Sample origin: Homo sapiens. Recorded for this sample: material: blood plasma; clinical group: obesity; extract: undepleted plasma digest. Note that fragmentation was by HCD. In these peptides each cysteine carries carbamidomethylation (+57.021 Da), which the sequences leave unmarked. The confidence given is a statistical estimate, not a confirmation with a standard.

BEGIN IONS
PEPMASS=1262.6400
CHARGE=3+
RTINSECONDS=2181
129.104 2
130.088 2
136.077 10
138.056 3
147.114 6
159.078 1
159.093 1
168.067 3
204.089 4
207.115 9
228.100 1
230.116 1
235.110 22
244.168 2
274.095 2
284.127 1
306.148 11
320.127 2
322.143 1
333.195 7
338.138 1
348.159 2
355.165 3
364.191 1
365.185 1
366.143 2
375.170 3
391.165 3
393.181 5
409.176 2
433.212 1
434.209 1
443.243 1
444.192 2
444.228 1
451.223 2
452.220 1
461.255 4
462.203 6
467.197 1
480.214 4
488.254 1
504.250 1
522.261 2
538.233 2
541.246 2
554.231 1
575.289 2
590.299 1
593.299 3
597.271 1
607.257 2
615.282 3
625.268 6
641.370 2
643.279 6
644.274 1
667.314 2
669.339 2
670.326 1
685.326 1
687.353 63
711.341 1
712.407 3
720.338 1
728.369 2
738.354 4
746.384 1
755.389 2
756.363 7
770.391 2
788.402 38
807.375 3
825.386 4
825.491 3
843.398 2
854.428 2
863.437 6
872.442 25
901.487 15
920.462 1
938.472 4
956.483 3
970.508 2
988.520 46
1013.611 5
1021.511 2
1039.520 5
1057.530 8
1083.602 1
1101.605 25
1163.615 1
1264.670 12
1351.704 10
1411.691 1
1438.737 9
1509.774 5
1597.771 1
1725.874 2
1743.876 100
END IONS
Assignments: 147.114 = y1, 333.195 = y2, 461.255 = y3, 590.299 = y4, 687.353 = y5, 788.402 = y6, 901.487 = y7, 988.520 = y8, 1101.605 = y9, 1264.670 = y10, 1351.704 = y11, 1438.737 = y12, 1509.774 = y13, 755.389 = y13(2+), 1743.876 = y15, 872.442 = y15(2+), 129.104 = y1-H2O, 130.088 = y1-NH3, 443.243 = y3-H2O, 444.228 = y3-NH3, 669.339 = y5-H2O, 670.326 = y5-NH3, 770.391 = y6-H2O, 970.508 = y8-H2O, 1083.602 = y9-H2O, 746.384 = y13-H2O(2+), 1725.874 = y15-H2O, 863.437 = y15-H2O(2+), 159.078 = int(AS), 207.115 = int(YA-CO), 230.116 = int(AAS), 235.110 = int(YA), 306.148 = int(YAA), 320.127 = int(SSY-H2O), 338.138 = int(SSY), 355.165 = int(PEQ), 364.191 = int(SYL), 393.181 = int(YAAS), 409.176 = int(ASSY), 444.192 = int(EQW), 451.223 = int(SSYL), 541.246 = int(PEQW), 136.077 = immonium Y, 159.093 = immonium W
Ranked matches:
#1 SSPVKAGVETTTPSKQSN(deam)NKYAASSYLSLTPEQWK (prob. 0.30)
#2 SSPVKAGVETTTPSKQ(deam)SNNKYAASSYLSLTPEQWK (prob. 0.25)
#3 SSPVKAGVETTTPSKQSNNKYAASSYLSLTPEQWK with an M+1 precursor (prob. 0.15)
#4 SSPVKAGVETTTPSKQSNN(deam)KYAASSYLSLTPEQWK (prob. 0.15)